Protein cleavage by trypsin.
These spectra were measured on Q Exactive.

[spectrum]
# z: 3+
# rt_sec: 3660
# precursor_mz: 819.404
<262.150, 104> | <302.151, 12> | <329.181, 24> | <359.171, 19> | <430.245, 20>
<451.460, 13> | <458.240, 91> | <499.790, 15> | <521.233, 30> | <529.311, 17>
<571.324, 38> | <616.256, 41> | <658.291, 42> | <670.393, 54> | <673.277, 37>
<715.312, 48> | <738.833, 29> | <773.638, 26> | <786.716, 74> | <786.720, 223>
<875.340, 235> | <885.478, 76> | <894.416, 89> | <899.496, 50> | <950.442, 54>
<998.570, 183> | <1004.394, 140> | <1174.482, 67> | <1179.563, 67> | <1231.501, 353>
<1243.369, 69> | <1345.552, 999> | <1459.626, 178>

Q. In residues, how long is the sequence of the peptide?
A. Residues: 24.

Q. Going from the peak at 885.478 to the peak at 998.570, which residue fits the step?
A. For a gap of 113.092, the match is leucine or isoleucine (L/I), with residue mass 113.084.

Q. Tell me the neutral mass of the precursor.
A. 2455.190 Da. Working: subtract the proton mass 1.00728 from the m/z, then multiply by 3.

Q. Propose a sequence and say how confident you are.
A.
* VPGFGVITNIINGGLEC[+57.0215]GHGSDSR: 0.99

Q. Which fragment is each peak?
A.
262.150: y2
302.151: internal-PGF
329.181: internal-ITN
359.171: y3-H2O
430.245: a5
458.240: b5
521.233: y5
571.324: internal-PGFGVI
616.256: y12^2+
658.291: y6
670.393: b7
673.277: y13^2+
715.312: y7
875.340: y8
885.478: b9
950.442: y18^2+
998.570: b10
1004.394: y9
1174.482: y11
1231.501: y12
1345.552: y13

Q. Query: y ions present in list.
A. y2, y5, y6, y7, y8, y9, y11, y12, y13 and y18.

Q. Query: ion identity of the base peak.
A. That's y13 at m/z 1345.552, in other words the last 13 residues (NGGLECGHGSDSR), charge 1+.